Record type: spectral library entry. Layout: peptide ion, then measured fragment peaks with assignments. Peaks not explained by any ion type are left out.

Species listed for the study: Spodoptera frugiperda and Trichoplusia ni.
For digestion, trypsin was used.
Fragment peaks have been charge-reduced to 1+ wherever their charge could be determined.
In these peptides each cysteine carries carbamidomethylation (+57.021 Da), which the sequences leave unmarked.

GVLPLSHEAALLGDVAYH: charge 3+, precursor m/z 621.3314
110.071 45 H immonium
129.102 50 a(2)
136.076 18 Y immonium
156.077 100 y(1)
157.097 21 b(2)
183.149 10 internal LP-CO
211.144 7 internal LP
270.180 8 b(3)
272.124 12 internal EAA
286.140 9 internal LGD
301.129 9 y(2)-H2O
319.139 35 y(2)
343.161 18 internal GDVA
390.177 16 y(3)
489.245 13 y(4)
564.276 14 internal PLSHE
635.315 18 internal PLSHEA
661.293 33 y(6)
774.374 13 y(7)
904.493 6 b(9)
975.526 23 b(10)
1088.605 10 b(11)
Confidence: secure

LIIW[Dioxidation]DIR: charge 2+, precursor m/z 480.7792
158.092 4 y(1)-NH3
175.119 22 y(1)
199.181 89 a(2)
227.175 18 b(2)
271.176 7 y(2)-NH3
288.203 100 y(2)
332.160 3 internal IW[Dioxidation]
334.103 4 internal W[Dioxidation]D
386.203 3 y(3)-NH3
403.229 5 y(3)
447.188 9 internal IW[Dioxidation]D
604.272 17 y(4)-NH3
621.299 18 y(4)
717.361 3 y(5)-NH3
734.384 86 y(5)
Confidence: probable
Runners-up: LLLW[Dioxidation]DIR: outside chance

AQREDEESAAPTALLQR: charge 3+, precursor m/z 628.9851
171.113 10 internal PT-CO
173.092 12 internal TA
175.119 14 y(1)
199.107 8 internal PT
416.261 8 y(3)
529.346 9 y(4)
600.276 11 b(5)
600.384 19 y(5)
701.431 22 y(6)
729.314 10 b(6)
798.482 100 y(7)
858.355 12 b(7)
869.525 8 y(8)
927.377 22 b(8)-H2O
945.388 13 b(8)
988.431 10 a(9)
1016.426 16 b(9)
1059.467 14 a(10)
1087.462 14 b(10)
Confidence: secure

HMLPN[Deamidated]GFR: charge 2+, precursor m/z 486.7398
110.072 100 H immonium
120.081 11 F immonium
158.093 7 y(1)-NH3
175.119 25 y(1)
183.149 9 internal LP-CO
211.144 7 internal LP
241.112 12 a(2)
269.106 56 b(2)
364.180 50 b(3)-H2O
379.209 76 y(3)
382.190 6 b(3)
477.209 9 y(4)-NH3
494.236 40 y(4)
574.263 8 y(5)-NH3
591.289 37 y(5)
704.373 11 y(6)
835.412 22 y(7)
Confidence: secure

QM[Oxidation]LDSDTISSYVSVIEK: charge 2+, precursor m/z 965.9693
129.102 19 y(1)-H2O
130.086 17 y(1)-NH3
136.076 28 Y immonium
147.113 36 y(1)
258.090 17 b(2)-H2O
258.145 31 y(2)-H2O
259.074 100 b(2)-NH3
276.101 41 b(2)
276.154 33 y(2)
372.158 29 b(3)-NH3
389.240 44 y(3)
486.203 15 b(4)-H2O
487.186 19 b(4)-NH3
488.306 17 y(4)
574.216 15 b(5)-NH3
575.340 46 y(5)
674.409 19 y(6)
1011.535 49 y(9)
1225.668 14 y(11)
Confidence: secure